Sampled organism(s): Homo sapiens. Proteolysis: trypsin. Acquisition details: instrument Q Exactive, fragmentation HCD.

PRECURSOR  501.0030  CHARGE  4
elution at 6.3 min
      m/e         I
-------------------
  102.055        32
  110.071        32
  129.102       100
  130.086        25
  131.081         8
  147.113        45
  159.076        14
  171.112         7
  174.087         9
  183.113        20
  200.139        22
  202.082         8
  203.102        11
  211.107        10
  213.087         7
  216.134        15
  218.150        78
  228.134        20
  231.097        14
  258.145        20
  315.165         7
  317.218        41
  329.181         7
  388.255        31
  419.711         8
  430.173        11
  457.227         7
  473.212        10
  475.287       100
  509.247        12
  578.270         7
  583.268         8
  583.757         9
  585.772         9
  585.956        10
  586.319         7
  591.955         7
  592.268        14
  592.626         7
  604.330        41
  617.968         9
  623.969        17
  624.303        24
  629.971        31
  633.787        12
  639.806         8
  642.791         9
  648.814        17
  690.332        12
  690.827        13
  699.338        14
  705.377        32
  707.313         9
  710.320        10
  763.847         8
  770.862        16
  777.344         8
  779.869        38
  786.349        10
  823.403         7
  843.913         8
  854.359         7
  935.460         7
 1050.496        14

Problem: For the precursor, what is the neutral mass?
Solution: Neutral mass = 4 × (m/z − 1.00728) = 1999.983 Da.

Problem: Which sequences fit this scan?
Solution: INSKGEGHKDTETESAVAK (almost certain, 99%)

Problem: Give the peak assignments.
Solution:
129.102  y(1)-H2O
475.287  y(5)
218.150  y(2)
147.113  y(1)
317.218  y(3)
604.330  y(6)
779.869  y(15)²⁺
705.377  y(7)
102.055  Imm-E
110.071  Imm-H
388.255  y(4)
629.971  y(18)³⁺
130.086  y(1)-NH3
200.139  a(2)
258.145  internal-SAV
228.134  b(2)
648.814  b(12)²⁺
770.862  y(15)-H2O²⁺
216.134  internal-SK
1050.496  y(10)
159.076  internal-SA
231.097  internal-TE
699.338  b(13)²⁺
690.827  b(13)-NH3²⁺
690.332  b(13)-H2O²⁺
203.102  internal-TE-CO
211.107  b(2)-NH3
174.087  internal-NS-CO
843.913  y(16)²⁺
131.081  internal-SA-CO
639.806  b(12)-H2O²⁺
202.082  internal-NS
586.319  y(6)-H2O
935.460  y(9)
591.955  y(17)³⁺
329.181  internal-SAVA
213.087  internal-TE-H2O
823.403  b(8)
171.112  internal-AV
315.165  b(3)

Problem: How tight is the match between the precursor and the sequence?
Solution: The calculated m/z comes out at 501.0025, for an error of +0.9 ppm.

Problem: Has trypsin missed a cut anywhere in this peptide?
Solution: The missed-cleavage count is 2, with no cut after K4 and K9.